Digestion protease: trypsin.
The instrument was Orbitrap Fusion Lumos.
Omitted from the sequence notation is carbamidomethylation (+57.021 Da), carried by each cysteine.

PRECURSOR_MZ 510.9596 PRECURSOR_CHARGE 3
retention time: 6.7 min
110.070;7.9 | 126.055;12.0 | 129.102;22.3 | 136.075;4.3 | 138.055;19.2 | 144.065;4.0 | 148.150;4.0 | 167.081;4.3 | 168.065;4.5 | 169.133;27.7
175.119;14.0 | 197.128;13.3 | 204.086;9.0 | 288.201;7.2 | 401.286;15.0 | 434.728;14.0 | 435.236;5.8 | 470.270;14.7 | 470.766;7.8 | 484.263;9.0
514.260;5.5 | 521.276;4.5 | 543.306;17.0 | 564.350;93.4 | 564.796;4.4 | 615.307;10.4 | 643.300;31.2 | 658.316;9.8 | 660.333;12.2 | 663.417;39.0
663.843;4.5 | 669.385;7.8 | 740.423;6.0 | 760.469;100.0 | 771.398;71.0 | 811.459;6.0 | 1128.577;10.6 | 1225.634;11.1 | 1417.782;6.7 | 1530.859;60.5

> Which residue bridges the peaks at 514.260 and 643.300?
The gap amounts to 129.040; the matching residue is glutamate (E) at residue mass 129.043.

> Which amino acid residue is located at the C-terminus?
R (arginine).

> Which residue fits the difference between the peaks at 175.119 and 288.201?
Gap: 113.082 | Match: leucine or isoleucine (L/I) | Residue mass: 113.084

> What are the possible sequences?
* LDREEKPVYILR (confident)

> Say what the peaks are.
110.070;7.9 n/a | 126.055;12.0 n/a | 129.102;22.3 n/a | 136.075;4.3 imm. Y | 138.055;19.2 n/a | 144.065;4.0 n/a | 148.150;4.0 n/a | 167.081;4.3 n/a | 168.065;4.5 n/a | 169.133;27.7 int PV-28
175.119;14.0 y1 | 197.128;13.3 int PV | 204.086;9.0 n/a | 288.201;7.2 y2 | 401.286;15.0 y3 | 434.728;14.0 b7^2 | 435.236;5.8 n/a | 470.270;14.7 n/a | 470.766;7.8 n/a | 484.263;9.0 b8^2
514.260;5.5 b4 | 521.276;4.5 n/a | 543.306;17.0 n/a | 564.350;93.4 y4 | 564.796;4.4 n/a | 615.307;10.4 a5 | 643.300;31.2 b5 | 658.316;9.8 n/a | 660.333;12.2 n/a | 663.417;39.0 y5
663.843;4.5 n/a | 669.385;7.8 n/a | 740.423;6.0 n/a | 760.469;100.0 y6 | 771.398;71.0 b6 | 811.459;6.0 n/a | 1128.577;10.6 n/a | 1225.634;11.1 n/a | 1417.782;6.7 y11 | 1530.859;60.5 precursor